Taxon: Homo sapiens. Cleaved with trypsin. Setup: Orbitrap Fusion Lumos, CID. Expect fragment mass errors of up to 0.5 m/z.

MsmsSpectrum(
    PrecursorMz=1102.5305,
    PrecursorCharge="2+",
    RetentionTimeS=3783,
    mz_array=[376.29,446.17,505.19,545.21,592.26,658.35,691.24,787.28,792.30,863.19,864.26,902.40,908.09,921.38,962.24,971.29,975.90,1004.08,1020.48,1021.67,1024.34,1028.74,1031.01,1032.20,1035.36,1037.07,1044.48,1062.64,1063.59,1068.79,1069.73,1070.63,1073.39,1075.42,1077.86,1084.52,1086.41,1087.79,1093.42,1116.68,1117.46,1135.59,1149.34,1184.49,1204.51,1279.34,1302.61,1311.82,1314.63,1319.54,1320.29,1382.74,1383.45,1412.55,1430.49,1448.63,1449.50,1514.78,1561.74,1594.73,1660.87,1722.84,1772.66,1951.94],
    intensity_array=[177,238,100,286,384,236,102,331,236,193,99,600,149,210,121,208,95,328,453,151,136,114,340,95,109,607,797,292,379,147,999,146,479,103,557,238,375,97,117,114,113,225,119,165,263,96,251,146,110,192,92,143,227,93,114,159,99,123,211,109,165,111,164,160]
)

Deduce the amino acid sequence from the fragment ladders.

With m/z 1102.5305 and charge 2+, the precursor has a neutral mass of 2203.046 Da.

Take water plus a proton (19.018) as the start and read the y series from the C-terminus:
y1 376.29: +357.27 = K(+229.16)
y2 505.19: +128.90 = E
y3 592.26: +87.07 = S
y4 691.24: +98.98 = V
y5 792.30: +101.06 = T
y6 921.38: +129.08 = E
y7 1020.48: +99.10 = V
y8 1135.59: +115.11 = D
y? 1302.61: +167.02 = a gap (residues unknown)
Intact peptide (MH+) less the final y ion: 901.44 = a gap (residues unknown)

b series, read from the N-terminus, starting from a proton (1.007):
b2 446.17: +445.16 = a gap that fits D + T, or E + S, after taking off the terminal +229.16 (order open)
b3 545.21: +99.04 = V
b4 658.35: +113.14 = L/I
b5 787.28: +128.93 = E
b6 902.40: +115.12 = D
b? 1184.49: +282.09 = a gap (residues unknown)
b? 1412.55: +228.06 = a gap that fits D + L/I, or E + V, or M + P, or N + N (order open)

These singly charged ions give only part of the sequence: <gap 445.16>VLED<gap 167.02>DVETVSEK[TMT6plex]. Leu and Ile weigh the same, so both are written L.

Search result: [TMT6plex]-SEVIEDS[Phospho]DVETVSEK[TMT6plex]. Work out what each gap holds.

Gap 445.16 -> [TMT6plex]-SE (445.238)
Gap 167.02 -> S[Phospho] (166.998)
Peptide mass: 2203.055 Da (calculated).

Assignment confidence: 99%
Fragment assignments: 376.29: y1, 505.19: y2, 592.26: y3, 691.24: y4, 792.30: y5, 921.38: y6, 1020.48: y7, 1135.59: y8, 1302.61: y9, 446.17: b2, 545.21: b3, 658.35: b4, 787.28: b5, 902.40: b6, 1184.49: b8, 1412.55: b10, 1204.51: y9-H3PO4, 1319.54: y10-H3PO4, 1448.63: y11-H3PO4, 1561.74: y12-H3PO4, 1660.87: y13-H3PO4, 1086.41: b8-H3PO4, 1314.63: b10-H3PO4, 1514.78: b12-H3PO4, 1594.73: b12-H2O, 1093.42: precursor-H2O++, 1021.67: y7 isotope, 1449.50: y11-H3PO4 isotope